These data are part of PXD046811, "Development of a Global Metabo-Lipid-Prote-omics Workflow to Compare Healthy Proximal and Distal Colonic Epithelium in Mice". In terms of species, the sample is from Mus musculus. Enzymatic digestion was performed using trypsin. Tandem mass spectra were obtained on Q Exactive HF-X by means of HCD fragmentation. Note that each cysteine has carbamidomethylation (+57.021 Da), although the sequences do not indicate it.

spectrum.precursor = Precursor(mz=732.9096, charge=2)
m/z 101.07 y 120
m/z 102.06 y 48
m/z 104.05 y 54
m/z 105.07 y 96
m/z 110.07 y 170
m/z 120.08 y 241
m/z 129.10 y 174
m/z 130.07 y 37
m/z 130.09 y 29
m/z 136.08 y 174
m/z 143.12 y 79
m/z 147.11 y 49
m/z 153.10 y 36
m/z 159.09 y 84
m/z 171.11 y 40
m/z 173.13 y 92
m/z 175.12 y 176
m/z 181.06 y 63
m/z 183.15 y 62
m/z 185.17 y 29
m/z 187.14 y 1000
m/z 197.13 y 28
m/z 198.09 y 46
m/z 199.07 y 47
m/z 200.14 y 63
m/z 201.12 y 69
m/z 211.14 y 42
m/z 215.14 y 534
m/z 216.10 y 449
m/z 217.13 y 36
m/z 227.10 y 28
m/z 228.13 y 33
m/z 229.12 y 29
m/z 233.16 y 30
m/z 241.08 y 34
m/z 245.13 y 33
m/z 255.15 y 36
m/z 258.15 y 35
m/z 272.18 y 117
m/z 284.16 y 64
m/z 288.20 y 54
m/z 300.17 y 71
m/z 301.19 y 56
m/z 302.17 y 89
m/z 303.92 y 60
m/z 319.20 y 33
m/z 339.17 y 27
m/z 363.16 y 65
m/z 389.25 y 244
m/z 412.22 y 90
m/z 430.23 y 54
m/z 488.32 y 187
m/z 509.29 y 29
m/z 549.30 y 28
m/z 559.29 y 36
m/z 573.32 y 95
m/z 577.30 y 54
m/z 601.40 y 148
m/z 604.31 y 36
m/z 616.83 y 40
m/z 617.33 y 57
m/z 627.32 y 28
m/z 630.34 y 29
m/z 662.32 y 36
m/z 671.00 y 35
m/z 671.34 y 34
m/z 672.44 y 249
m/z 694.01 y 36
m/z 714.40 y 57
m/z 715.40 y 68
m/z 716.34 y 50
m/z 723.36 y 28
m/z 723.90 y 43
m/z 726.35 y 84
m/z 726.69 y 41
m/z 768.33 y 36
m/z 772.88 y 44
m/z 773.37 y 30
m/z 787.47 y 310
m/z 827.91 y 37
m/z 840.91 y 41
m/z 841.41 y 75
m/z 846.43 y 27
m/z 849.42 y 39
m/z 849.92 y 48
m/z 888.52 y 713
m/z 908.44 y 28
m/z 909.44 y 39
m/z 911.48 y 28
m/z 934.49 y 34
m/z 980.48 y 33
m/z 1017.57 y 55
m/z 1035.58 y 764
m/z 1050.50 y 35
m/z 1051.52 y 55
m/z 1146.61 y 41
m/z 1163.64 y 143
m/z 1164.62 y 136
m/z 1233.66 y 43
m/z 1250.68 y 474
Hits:
1. TLSQFTDALVTIR (99%)
PTMs: none; Molecular formula: C65H109N17O21; Calculated monoisotopic mass: 1463.7984 Da; Bond coverage: 11 of 12; Protein: [Pyruvate dehydrogenase (acetyl-transferring)] kinase isozyme 2, mitochondrial (Pdk2, Q9JK42); Organism: Mus musculus
Matched peaks: y1 (175.12); y2 (288.20); y3 (389.25); y4 (488.32); y5 (601.40); y6 (672.44); y7 (787.47); y8 (888.52); y9 (1035.58); y10 (1163.64); y11 (1250.68); b2 (215.14); b3 (302.17); b4 (430.23); b5 (577.30); y9-H2O (1017.57); y9-H2O++ (509.29); y10-NH3 (1146.61); y10-H2O++ (573.32); y11-NH3 (1233.66); y11-H2O++ (616.83); y11-NH3++ (617.33); b2-H2O (197.13); b3-H2O (284.16); b4-H2O (412.22); b5-H2O (559.29); a2 (187.14); a5 (549.30); parent-H2O++ (723.90); internal LS-CO (173.13); internal SQ-H2O (198.09); internal LS (201.12); internal SQ (216.10); internal SQF (363.16); immonium Q (101.07); immonium F (120.08)